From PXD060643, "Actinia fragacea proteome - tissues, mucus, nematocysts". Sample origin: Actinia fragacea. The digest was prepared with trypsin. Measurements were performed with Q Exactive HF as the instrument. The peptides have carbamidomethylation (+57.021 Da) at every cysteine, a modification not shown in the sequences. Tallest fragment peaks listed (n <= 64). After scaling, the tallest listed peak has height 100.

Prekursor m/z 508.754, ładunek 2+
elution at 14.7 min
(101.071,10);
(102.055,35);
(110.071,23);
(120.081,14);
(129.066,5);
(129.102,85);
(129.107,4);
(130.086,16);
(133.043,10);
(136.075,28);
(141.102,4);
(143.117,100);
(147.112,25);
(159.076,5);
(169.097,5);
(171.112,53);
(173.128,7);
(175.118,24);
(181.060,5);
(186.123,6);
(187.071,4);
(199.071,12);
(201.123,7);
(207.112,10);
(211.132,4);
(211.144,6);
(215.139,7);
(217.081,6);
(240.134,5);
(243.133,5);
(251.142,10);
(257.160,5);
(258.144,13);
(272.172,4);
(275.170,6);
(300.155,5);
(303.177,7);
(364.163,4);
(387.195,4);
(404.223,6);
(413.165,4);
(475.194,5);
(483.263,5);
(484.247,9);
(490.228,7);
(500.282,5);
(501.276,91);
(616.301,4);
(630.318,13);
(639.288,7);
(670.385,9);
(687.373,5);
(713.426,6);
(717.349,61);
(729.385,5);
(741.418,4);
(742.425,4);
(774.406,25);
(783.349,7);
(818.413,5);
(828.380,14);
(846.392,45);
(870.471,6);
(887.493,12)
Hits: {"GLESEPTQR": "almost certain"}
Chemical formula: C41H69N13O17
Theoretical neutral mass: 1015.4934 Da
Cleavages seen: 7 of 8
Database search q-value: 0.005
Source protein: Filamin-A-like (LOC116305872, A0A6P8IWE9)
Position in protein: 2437-2445
Measured neutral mass: 1015.493 Da
Order not shown by the fragments: G1-L2
Annotation:
(101.071,10) immonium Q;
(102.055,35) immonium E;
(110.071,23) ?;
(120.081,14) ?;
(129.066,5) ?;
(129.102,85) ?;
(129.107,4) ?;
(130.086,16) ?;
(133.043,10) ?;
(136.075,28) ?;
(141.102,4) ?;
(143.117,100) a2;
(147.112,25) ?;
(159.076,5) ?;
(169.097,5) ?;
(171.112,53) b2;
(173.128,7) ?;
(175.118,24) y1;
(181.060,5) ?;
(186.123,6) ?;
(187.071,4) ?;
(199.071,12) ES-H2O internal;
(201.123,7) ?;
(207.112,10) ?;
(211.132,4) ?;
(211.144,6) ?;
(215.139,7) LE-CO internal;
(217.081,6) ES internal;
(240.134,5) ?;
(243.133,5) LE internal;
(251.142,10) y4++;
(257.160,5) ?;
(258.144,13) ?;
(272.172,4) ?;
(275.170,6) ?;
(300.155,5) b3;
(303.177,7) y2;
(364.163,4) ?;
(387.195,4) y3-NH3;
(404.223,6) y3;
(413.165,4) ?;
(475.194,5) ?;
(483.263,5) y4-H2O;
(484.247,9) y4-NH3;
(490.228,7) ?;
(500.282,5) ?;
(501.276,91) y4;
(616.301,4) ?;
(630.318,13) y5;
(639.288,7) ?;
(670.385,9) ?;
(687.373,5) ?;
(713.426,6) ?;
(717.349,61) y6;
(729.385,5) ?;
(741.418,4) ?;
(742.425,4) ?;
(774.406,25) ?;
(783.349,7) ?;
(818.413,5) ?;
(828.380,14) y7-H2O;
(846.392,45) y7;
(870.471,6) ?;
(887.493,12) ?